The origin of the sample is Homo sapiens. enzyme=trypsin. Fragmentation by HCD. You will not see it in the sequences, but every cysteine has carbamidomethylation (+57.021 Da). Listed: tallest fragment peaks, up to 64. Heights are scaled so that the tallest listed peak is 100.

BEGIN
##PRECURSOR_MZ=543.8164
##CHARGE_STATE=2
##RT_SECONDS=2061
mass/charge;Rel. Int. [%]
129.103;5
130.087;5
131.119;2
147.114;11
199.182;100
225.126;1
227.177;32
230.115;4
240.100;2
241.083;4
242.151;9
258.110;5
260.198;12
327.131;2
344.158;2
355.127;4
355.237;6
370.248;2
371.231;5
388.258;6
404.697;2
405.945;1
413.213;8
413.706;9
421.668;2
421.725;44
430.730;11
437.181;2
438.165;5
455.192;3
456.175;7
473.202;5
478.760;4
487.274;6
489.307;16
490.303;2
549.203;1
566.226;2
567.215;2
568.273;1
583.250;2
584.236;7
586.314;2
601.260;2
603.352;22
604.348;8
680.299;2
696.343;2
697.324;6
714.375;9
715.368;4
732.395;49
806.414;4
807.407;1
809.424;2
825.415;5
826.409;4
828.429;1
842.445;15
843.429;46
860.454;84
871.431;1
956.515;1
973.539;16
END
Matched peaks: 147.114 -> y1 | 260.198 -> y2 | 388.258 -> y3 | 489.307 -> y4 | 603.352 -> y5 | 732.395 -> y6 | 860.454 -> y7 | 430.730 -> y7++ | 973.539 -> y8 | 487.274 -> y8++ | 227.177 -> b2 | 355.237 -> b3 | 129.103 -> y1-H2O | 130.087 -> y1-NH3 | 370.248 -> y3-H2O | 371.231 -> y3-NH3 | 715.368 -> y6-NH3 | 842.445 -> y7-H2O | 843.429 -> y7-NH3 | 421.725 -> y7-H2O++ | 956.515 -> y8-NH3 | 478.760 -> y8-NH3++ | 809.424 -> b7-H2O | 199.182 -> a2 | 230.115 -> int TQ | 242.151 -> int LQ | 258.110 -> int QQ(deam) | 344.158 -> int NTQ | 473.202 -> int QQ(deam)NT
What it could be: {"LLQQ(deam)NTQLK": 0.95}
PTMs: deamidation on Q4; Molecular formula: C47H83N13O16; Monoisotopic mass: 1085.6081 Da; Error: +9.4 ppm; Protein: Transcription factor AP-4 (TFAP4, Q01664); Protein positions: 106-114; Organism: Homo sapiens; Observed mass: 1085.618 Da; Order not shown by the fragments: none